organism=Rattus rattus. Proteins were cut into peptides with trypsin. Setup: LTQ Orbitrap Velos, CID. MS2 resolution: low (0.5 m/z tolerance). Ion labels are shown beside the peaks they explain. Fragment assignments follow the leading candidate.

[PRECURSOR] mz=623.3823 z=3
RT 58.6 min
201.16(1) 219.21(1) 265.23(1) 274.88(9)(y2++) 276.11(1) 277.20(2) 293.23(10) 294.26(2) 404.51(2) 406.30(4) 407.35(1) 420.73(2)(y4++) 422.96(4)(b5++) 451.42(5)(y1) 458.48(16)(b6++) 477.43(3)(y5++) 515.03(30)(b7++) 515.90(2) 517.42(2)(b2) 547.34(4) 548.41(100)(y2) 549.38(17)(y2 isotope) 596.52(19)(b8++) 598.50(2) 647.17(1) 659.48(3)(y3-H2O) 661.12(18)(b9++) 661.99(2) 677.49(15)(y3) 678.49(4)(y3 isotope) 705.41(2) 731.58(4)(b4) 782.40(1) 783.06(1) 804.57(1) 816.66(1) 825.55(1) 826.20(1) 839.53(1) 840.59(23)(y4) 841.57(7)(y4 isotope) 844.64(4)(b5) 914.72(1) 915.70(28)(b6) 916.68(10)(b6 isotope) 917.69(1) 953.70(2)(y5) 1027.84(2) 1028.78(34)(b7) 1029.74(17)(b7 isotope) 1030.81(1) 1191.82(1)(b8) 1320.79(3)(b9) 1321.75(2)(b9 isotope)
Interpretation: [iTRAQ8plex]-VLVDLAIYEPK[iTRAQ8plex]
Confidence in the match: 99%
Other candidates: nothing close
Calculated mass: 1867.1280 Da | Precursor mass error: -1.6 ppm | Explained intensity: 88% | Backbone bonds with an ion: 8 of 10 | Order not fixed by the main ion series: V1-L2, V3-D4